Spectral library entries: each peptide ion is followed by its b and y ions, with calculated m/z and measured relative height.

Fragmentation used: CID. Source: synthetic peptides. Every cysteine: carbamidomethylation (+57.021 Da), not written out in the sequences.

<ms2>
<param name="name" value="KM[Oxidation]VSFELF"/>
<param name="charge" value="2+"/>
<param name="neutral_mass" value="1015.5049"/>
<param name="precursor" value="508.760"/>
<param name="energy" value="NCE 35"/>
<x>166.086 276.138 279.170 369.678 375.206 408.213 426.220 462.238 555.281 609.307 642.313 738.349 741.382 851.433</x>
<rel_int>32 1 19 3 8 5 39 3 2 8 5 40 2 100</rel_int>
<assignment>"y1" "b2" "y2" "b6^2+" "b3" "y3" "b7^2+" "b4" "y4" "b5" "y5" "b6" "y6" "b7"</assignment>
</ms2>

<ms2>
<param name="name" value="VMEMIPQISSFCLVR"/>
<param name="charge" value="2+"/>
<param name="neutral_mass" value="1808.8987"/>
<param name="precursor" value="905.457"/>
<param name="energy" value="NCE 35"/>
<x>360.159 491.199 547.302 604.283 660.361 694.370 725.881 781.403 790.402 829.395 855.922 868.435 942.479 981.519 1029.511 1109.577 1206.630 1263.611 1319.714 1450.755 1635.794</x>
<rel_int>2 6 3 23 2 2 2 4 4 3 1 12 5 2 2 1 100 2 3 2 2</rel_int>
<assignment>"b3" "b4" "y4" "b5" "y11^2+" "y5" "y12^2+" "y6" "y13^2+" "b7" "y14^2+" "y7" "b8" "y8" "b9" "y9" "y10" "b11" "y11" "y12" "b14"</assignment>
</ms2>

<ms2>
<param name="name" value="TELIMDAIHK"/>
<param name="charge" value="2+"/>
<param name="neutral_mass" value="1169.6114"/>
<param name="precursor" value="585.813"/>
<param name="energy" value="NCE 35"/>
<x>231.098 284.172 292.164 344.182 357.684 397.256 414.226 457.266 468.293 470.768 512.760 535.289 703.333 714.360 774.370 827.444 887.454 940.528 1024.513</x>
<rel_int>43 11 2 53 2 16 3 24 16 62 7 8 7 100 5 65 6 61 19</rel_int>
<assignment>"b2" "y2" "y5^2+" "b3" "y6^2+" "y3" "y7^2+" "b4" "y4" "y8^2+" "b9^2+" "y9^2+" "b6" "y6" "b7" "y7" "b8" "y8" "b9"</assignment>
</ms2>

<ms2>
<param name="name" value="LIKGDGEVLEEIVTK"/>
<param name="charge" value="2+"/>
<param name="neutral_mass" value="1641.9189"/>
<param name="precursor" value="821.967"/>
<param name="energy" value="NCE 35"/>
<x>248.160 347.229 412.292 460.313 527.319 584.340 589.356 708.883 713.383 718.398 748.914 765.425 812.451 831.482 925.535 930.551 1054.578 1059.593 1116.615 1183.620 1231.642 1288.663 1296.705 1395.773 1416.758 1496.821</x>
<rel_int>2 3 2 4 6 2 5 100 4 6 1 9 12 7 3 10 3 3 17 5 6 35 4 6 7 2</rel_int>
<assignment>"y2" "y3" "b4" "y4" "b5" "b6" "y5" "y13^2+" "b7" "y6" "b14^2+" "y14^2+" "b8" "y7" "b9" "y8" "b10" "y9" "y10" "b11" "y11" "y12" "b12" "b13" "y13" "b14"</assignment>
</ms2>

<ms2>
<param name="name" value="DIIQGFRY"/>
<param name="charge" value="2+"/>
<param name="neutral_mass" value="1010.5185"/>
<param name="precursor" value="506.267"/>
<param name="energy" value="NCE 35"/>
<x>182.081 229.118 335.669 338.182 342.202 392.211 415.730 448.753 470.261 485.251 527.282 542.272 670.331 674.351 783.415 830.452</x>
<rel_int>12 41 3 19 37 100 20 2 23 12 6 74 71 10 42 24</rel_int>
<assignment>"y1" "b2" "y5^2+" "y2" "b3" "y6^2+" "b7^2+" "y7^2+" "b4" "y3" "b5" "y4" "y5" "b6" "y6" "b7"</assignment>
</ms2>

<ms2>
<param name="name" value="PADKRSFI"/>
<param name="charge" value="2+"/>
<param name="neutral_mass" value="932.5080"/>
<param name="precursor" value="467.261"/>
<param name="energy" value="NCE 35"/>
<x>169.097 279.170 284.124 325.703 328.180 366.202 383.216 401.714 412.219 418.735 522.303 568.320 650.398 655.352 765.425 802.421 836.462</x>
<rel_int>18 5 53 19 2 2 21 100 5 52 18 6 79 5 77 7 33</rel_int>
<assignment>"b2" "y2" "b3" "y5^2+" "b6^2+" "y3" "y6^2+" "b7^2+" "b4" "y7^2+" "y4" "b5" "y5" "b6" "y6" "b7" "y7"</assignment>
</ms2>

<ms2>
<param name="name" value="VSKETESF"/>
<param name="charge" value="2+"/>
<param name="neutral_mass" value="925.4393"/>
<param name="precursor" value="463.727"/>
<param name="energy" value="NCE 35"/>
<x>166.086 187.108 253.118 315.203 381.187 382.161 414.193 444.245 483.209 545.293 612.251 674.336 740.346 761.368 827.378</x>
<rel_int>91 21 49 6 24 13 3 9 4 17 8 56 64 100 51</rel_int>
<assignment>"y1" "b2" "y2" "b3" "b7^2+" "y3" "y7^2+" "b4" "y4" "b5" "y5" "b6" "y6" "b7" "y7"</assignment>
</ms2>

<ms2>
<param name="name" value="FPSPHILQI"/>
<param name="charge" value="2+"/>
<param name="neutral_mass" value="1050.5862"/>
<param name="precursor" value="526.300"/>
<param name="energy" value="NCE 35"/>
<x>245.128 260.160 332.160 340.182 373.245 396.724 404.240 429.213 452.766 460.753 486.329 566.272 623.388 679.356 720.440 792.440 807.472 904.525 920.499</x>
<rel_int>8 10 3 1 10 6 5 1 32 100 4 8 2 18 5 32 12 3 15</rel_int>
<assignment>"b2" "y2" "b3" "b6^2+" "y3" "b7^2+" "y7^2+" "b4" "y8^2+" "b8^2+" "y4" "b5" "y5" "b6" "y6" "b7" "y7" "y8" "b8"</assignment>
</ms2>

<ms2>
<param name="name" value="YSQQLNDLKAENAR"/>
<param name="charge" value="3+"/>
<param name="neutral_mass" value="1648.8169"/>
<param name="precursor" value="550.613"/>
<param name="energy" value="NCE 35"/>
<x>251.103 344.690 360.199 379.161 401.233 458.746 489.242 507.220 515.767 560.279 572.309 581.299 620.304 636.339 688.374 700.368 702.841 734.347 743.884 801.458 849.374 962.458</x>
<rel_int>13 14 6 3 62 14 7 14 36 27 62 2 8 83 5 100 1 2 89 3 12 2</rel_int>
<assignment>"b2" "y6^2+" "y3" "b3" "y7^2+" "y8^2+" "y4" "b4" "y9^2+" "y5" "y10^2+" "b10^2+" "b5" "y11^2+" "y6" "y12^2+" "b12^2+" "b6" "y13^2+" "y7" "b7" "b8"</assignment>
</ms2>

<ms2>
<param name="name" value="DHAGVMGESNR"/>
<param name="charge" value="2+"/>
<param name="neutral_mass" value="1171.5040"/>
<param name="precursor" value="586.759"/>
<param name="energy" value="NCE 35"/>
<x>175.119 253.093 289.162 306.134 324.130 347.153 376.194 381.152 399.166 480.220 505.237 529.246 562.258 611.261 668.282 693.298 792.367 797.325 849.388 884.357 920.425 998.400</x>
<rel_int>1 62 1 13 39 1 13 14 1 50 6 51 46 24 5 81 18 8 90 2 100 2</rel_int>
<assignment>"y1" "b2" "y2" "b6^2+" "b3" "y6^2+" "y3" "b4" "b8^2+" "b5" "y4" "y10^2+" "y5" "b6" "b7" "y6" "y7" "b8" "y8" "b9" "y9" "b10"</assignment>
</ms2>